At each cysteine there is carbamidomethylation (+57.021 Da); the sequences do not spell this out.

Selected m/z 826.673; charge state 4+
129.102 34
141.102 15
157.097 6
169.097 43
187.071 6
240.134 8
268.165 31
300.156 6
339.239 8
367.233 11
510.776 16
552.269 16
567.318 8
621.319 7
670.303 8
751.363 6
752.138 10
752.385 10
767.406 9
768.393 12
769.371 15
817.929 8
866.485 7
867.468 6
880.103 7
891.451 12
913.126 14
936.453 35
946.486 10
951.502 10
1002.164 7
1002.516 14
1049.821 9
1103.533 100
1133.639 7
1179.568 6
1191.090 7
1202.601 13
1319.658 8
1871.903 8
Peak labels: 129.102: y1-H2O, 141.102: internal-PA-CO, 157.097: internal-VG, 169.097: internal-PA, 187.071: b2, 268.165: internal-PAV, 300.156: b3, 367.233: internal-PAVV, 552.269: y11++, 567.318: b6, 621.319: y6, 670.303: internal-PDAEEK, 880.103: y26+++, 891.451: y9, 913.126: y27+++, 936.453: y18++, 1103.533: y11, 1191.090: y23++, 1202.601: y12, 1319.658: y26++, 1871.903: y18
Candidates, best first:
  ADIPAVVGTVSATHIPDAEEKVPDGNVTQTGSK (fairly high, 90%)
PTMs: none
Formula: C141H231N39O52
Theoretical neutral mass: 3302.6630 Da
Cleavages seen: 10 of 32
Precursor neutral mass: 3302.663 Da
Residues whose order the peaks leave open: A1-D2, P4-V6, G8-V10, S11-I15, P16-K21, P23-D24, G25-V27, T28-K33

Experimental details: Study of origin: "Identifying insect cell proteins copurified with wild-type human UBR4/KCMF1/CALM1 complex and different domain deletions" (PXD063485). Sample origin: Trichoplusia ni. Sample conditions: strain: High Five cells; material: purified recombinant human UBR4/KCMF1/CALM1 complex with copurified insect proteins; extract: HisTrap affinity and size-exclusion purification. Protein cleavage by trypsin. Fragmentation: HCD; instrument: Orbitrap Exploris 480.